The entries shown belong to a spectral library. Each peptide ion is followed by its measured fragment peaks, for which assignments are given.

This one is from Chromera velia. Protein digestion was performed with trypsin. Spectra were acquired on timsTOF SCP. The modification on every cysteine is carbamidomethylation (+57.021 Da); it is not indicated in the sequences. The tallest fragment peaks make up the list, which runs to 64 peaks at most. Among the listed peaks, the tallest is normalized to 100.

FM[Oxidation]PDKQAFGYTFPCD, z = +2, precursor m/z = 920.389
214.087:2
258.090:18 <internal PC>
271.163:4
294.072:11 <y2>
294.081:8
295.080:2
295.107:4
295.115:3 <b2>
298.110:3
329.199:3
338.108:5
339.051:3
339.138:3
364.186:2
373.114:8 <y3-H2O>
390.112:2
390.121:2
391.129:100 <y3>
392.123:13
393.127:17
405.154:3
415.608:3
419.200:2
423.176:3
451.158:3
469.201:3
473.237:2
486.256:3
496.189:2
511.702:2
523.226:4
525.763:2
527.277:4
538.199:12 <y4>
540.190:2
540.277:5 <internal PDKQA>
554.697:3
564.275:2
568.239:3
569.265:3
633.194:2
639.248:9 <y5>
653.291:2
666.190:3
690.268:2
713.815:4
718.201:2
719.346:3
757.357:3
757.854:3
763.345:2 <b6>
773.315:4
773.332:6 <y13^2>
773.841:6 <b13^2>
777.257:3
840.367:3
870.923:3
880.982:3
891.408:2
898.921:2
900.491:3
902.458:3
923.429:3
1038.484:5 <b9>
Confidence: confident, 98%

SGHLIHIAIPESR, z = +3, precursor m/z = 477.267
223.155:6 <internal HL-CO>
244.627:11 <y4^2>
251.149:8 <internal HL>
262.149:10 <y2>
279.167:6
282.114:7
282.120:7 <b3>
301.166:5 <y5^2>
309.180:7
314.176:5 <b6-H2O^2>
323.175:28 <b6^2>
331.156:6
336.994:4
356.157:6
365.042:5
365.719:9
366.231:4
367.209:7 <a4>
374.271:6
379.720:20 <b7^2>
389.114:8
389.122:8
391.181:8
391.191:14 <y3>
391.199:14
392.227:4
393.253:6
395.202:24 <b4>
400.899:5
405.553:5
415.237:32 <b8^2>
421.267:5
421.758:8
422.264:11
450.248:4
456.213:4
461.758:8 <y8^2>
465.588:6
468.215:5
470.233:5 <y4-H2O>
471.218:7 <y4-NH3>
471.246:5
471.577:5
471.780:7 <b9^2>
471.928:4
473.293:13
478.918:4
488.246:100 <y4>
489.258:10
501.297:6
503.332:4
508.286:23 <b5>
574.837:4 <y10^2>
585.303:4
601.330:25 <y5>
617.349:8 <a6>
645.348:32 <b6>
672.367:30 <y6>
758.427:7 <b7>
771.371:5
778.367:5
785.453:4 <y7>
786.883:9
829.466:6 <b8>
Confidence: confident, 99%